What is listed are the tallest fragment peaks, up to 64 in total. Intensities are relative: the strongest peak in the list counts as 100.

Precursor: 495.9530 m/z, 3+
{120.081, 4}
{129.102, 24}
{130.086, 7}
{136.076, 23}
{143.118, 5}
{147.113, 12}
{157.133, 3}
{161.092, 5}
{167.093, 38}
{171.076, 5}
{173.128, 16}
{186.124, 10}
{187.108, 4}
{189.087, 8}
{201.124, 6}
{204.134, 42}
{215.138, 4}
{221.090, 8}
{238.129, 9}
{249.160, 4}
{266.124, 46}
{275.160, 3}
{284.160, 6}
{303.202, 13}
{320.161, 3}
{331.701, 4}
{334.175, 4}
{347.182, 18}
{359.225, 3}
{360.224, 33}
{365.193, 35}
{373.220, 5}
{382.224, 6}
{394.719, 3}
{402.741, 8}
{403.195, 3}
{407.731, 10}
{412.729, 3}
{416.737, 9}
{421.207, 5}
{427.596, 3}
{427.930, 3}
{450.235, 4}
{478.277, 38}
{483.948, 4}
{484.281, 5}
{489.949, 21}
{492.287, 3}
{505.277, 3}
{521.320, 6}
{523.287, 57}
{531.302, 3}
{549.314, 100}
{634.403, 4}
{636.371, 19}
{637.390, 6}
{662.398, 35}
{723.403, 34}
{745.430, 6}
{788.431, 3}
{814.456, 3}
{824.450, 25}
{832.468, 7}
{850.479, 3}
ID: H[Carbamidomethyl]AVIALTSIYGVGK
Confidence: 40%
Alternatives: [Carbamidomethyl]-HAVIALTSIYGVGK (prob. 30%)
Same sequence; the site is what is uncertain.
Marked peaks for the leading candidate: 129.102 is y1-H2O | 130.086 is y1-NH3 | 136.076 is immonium Y | 147.113 is y1 | 161.092 is internal TS-CO | 167.093 is a1 | 171.076 is internal TS-H2O | 173.128 is internal SI-CO | 186.124 is y2-H2O | 187.108 is y2-NH3 | 189.087 is internal TS | 201.124 is internal SI | 204.134 is y2 | 215.138 is internal LT | 221.090 is internal YG | 238.129 is a2 | 266.124 is b2 | 275.160 is b5 2+ | 303.202 is y3 | 320.161 is internal YGV | 331.701 is b6 2+ | 334.175 is internal IYG | 347.182 is b3-H2O | 360.224 is y4 | 365.193 is b3 | 373.220 is b7-H2O 2+ | 382.224 is b7 2+ | 412.729 is y8 2+ | 416.737 is b8-H2O 2+ | 421.207 is internal SIYG | 478.277 is b4 | 489.949 is parent-H2O 3+ | 521.320 is a5 | 523.287 is y5 | 531.302 is b5-H2O | 549.314 is b5 | 634.403 is a6 | 636.371 is y6 | 662.398 is b6 | 723.403 is y7 | 745.430 is b7-H2O | 824.450 is y8 | 832.468 is b8-H2O | 850.479 is b8

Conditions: Experimental condition: method: data-dependent acquisition. Enzyme: trypsin. Ion dissociation was performed by HCD.